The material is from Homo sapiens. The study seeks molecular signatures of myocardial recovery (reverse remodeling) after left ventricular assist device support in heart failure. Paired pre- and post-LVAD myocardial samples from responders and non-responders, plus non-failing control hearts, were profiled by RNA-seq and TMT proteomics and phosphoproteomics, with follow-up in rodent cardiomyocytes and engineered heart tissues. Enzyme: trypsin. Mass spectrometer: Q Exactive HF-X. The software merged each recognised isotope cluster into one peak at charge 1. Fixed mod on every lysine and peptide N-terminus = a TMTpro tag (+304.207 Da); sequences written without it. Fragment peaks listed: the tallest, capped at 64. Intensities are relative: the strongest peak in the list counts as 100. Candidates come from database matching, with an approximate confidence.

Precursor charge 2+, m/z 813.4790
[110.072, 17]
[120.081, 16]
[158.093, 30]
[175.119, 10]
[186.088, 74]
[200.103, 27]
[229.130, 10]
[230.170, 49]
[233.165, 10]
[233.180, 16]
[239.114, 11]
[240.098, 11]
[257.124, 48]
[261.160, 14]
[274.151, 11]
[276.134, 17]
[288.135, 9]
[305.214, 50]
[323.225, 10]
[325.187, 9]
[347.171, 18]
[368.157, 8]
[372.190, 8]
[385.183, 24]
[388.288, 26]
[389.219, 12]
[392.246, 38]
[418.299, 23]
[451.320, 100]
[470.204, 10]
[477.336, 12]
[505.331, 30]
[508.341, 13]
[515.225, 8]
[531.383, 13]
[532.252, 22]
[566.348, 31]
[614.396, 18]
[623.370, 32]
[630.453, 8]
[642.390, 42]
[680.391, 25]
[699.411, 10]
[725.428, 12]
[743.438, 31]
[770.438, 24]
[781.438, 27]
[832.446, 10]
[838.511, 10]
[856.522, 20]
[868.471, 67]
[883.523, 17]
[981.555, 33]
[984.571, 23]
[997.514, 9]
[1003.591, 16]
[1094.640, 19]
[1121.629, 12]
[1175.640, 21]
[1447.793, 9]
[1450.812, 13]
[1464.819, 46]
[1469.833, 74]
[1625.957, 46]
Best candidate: SLHTLFGDK, near certain
PTMs: only the fixed ones; Formula: C62[13C]14H122N14[15N]4O20; Mass error: +0.0 ppm; Intensity explained: 41%; Protein: Albumin (ALB, P02768); Location: 89-97; Organism: Homo sapiens; Order not shown by the fragments: none
Annotated peaks: 451.320 (y(1)), 305.214 (cleaved tag), 1625.957 (precursor), 642.390 (b(3)), 392.246 (b(1)), 623.370 (y(3)), 566.348 (y(2)), 743.438 (b(4)), 505.331 (b(2)), 770.438 (y(4)), 984.571 (y(6)), 1175.640 (b(8)), 856.522 (b(5)), 614.396 (a(3)), 110.072 (imm H), 883.523 (y(5)), 1003.591 (b(6)), 120.081 (imm F), 1121.629 (y(7)), 725.428 (b(4)-18), 477.336 (a(2)), 838.511 (b(5)-18)